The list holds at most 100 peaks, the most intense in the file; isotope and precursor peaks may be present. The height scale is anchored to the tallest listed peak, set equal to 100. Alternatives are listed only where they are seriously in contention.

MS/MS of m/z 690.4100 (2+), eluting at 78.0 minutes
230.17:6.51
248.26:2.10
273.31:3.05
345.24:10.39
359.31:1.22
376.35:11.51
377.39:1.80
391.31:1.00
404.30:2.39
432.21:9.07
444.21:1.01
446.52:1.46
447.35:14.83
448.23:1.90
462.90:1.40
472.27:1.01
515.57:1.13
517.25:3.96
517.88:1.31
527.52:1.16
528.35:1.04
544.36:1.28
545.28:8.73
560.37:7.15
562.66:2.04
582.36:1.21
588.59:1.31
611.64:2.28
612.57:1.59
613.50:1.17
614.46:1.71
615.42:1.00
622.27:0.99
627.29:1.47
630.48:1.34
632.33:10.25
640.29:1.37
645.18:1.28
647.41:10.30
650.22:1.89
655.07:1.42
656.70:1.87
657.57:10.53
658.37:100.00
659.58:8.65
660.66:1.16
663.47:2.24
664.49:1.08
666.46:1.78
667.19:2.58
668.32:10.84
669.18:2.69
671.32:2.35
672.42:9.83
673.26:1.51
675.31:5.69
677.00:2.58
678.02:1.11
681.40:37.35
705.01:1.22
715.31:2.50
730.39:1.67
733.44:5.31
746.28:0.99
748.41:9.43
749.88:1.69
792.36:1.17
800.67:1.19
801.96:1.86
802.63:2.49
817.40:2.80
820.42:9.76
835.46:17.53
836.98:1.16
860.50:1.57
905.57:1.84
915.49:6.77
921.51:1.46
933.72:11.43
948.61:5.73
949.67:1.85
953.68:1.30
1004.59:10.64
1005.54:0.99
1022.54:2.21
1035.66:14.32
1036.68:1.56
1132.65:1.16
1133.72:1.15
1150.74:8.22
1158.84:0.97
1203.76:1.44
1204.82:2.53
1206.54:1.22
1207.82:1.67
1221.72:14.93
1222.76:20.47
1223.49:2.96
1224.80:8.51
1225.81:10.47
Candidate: [+229.1629]-DSLSTSIAK[+229.1629]
Estimated confidence: firm
Monoisotopic mass: 1378.8073 Da | Backbone bonds with an ion: 8 of 8 | Protein: Hect e3 ubiquitin (PAPYR_3196, A0ABQ8UT78) | Taxon: Paratrimastix pyriformis | Neutral mass: 1378.805 Da | Termini: one end was not made by the enzyme | Residues whose order the peaks leave open: none
Peak annotations:
345.24 b1
376.35 y1
377.39 y1 13C
404.30 a2
432.21 b2
447.35 y2
448.23 y2 13C
517.25 a3
545.28 b3
560.37 y3
632.33 b4
647.41 y4
681.40 prec-H2O²⁺
715.31 b5-H2O
733.44 b5
748.41 y5
817.40 y6-H2O
820.42 b6
835.46 y6
915.49 b7-H2O
948.61 y7
949.67 y7 13C
1004.59 b8
1005.54 b8 13C
1035.66 y8
1036.68 y8 13C

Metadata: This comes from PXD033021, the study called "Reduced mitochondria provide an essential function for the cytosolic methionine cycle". The sample comes from Paratrimastix pyriformis. Sample details: material: cells; tmt channels: differential centrifugation subcellular fractions (LOPIT). Proteins were subjected to digestion with trypsin. Instrument = Orbitrap Fusion; fragmentation = CID. Expect fragment mass errors of up to 0.5 m/z.